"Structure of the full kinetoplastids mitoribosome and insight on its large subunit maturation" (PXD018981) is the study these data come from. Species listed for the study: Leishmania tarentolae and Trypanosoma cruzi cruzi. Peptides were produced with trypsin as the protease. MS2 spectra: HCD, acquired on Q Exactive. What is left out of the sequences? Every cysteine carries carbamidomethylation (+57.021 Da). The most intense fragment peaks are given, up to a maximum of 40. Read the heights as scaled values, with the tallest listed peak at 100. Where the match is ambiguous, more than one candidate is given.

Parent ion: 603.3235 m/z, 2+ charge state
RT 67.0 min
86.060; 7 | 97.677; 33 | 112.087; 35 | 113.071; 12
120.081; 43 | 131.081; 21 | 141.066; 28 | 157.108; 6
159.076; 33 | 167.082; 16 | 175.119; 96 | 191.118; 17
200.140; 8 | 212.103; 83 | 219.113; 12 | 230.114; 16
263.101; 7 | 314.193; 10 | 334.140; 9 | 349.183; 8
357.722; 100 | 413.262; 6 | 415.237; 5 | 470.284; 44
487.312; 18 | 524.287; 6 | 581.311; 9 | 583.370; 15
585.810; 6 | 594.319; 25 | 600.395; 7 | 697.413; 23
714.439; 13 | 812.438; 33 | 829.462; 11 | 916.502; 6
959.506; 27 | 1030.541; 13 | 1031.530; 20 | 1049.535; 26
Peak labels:
m/z 112.087: imm R-NH3
m/z 120.081: imm F
m/z 131.081: a2
m/z 141.066: b2-H2O
m/z 157.108: y1-H2O
m/z 159.076: b2
m/z 175.119: y1
m/z 191.118: int. AF-CO
m/z 212.103: b3-H2O
m/z 219.113: int. AF
m/z 230.114: b3
m/z 263.101: int. FD
m/z 314.193: y2-NH3
m/z 334.140: int. AFD
m/z 357.722: y6(2+)
m/z 413.262: y3-NH3
m/z 415.237: y7(2+)
m/z 470.284: y4-NH3
m/z 487.312: y4
m/z 524.287: y9(2+)
m/z 583.370: y5-NH3
m/z 594.319: precursor-H2O(2+)
m/z 600.395: y5
m/z 697.413: y6-NH3
m/z 714.439: y6
m/z 812.438: y7-NH3
m/z 829.462: y7
m/z 959.506: y8-NH3
m/z 1030.541: y9-NH3
m/z 1031.530: b10
Top candidate: GTAFDNLGVRR
Estimated confidence: confident, 99%
Elemental formula: C51H84N18O16; Precursor error: +1.0 ppm; Explained intensity: 86%; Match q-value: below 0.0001; Taxon: Leishmania tarentolae; Precursor neutral mass: 1204.632 Da; Stretches of unproven order: G1-T2, G8-R10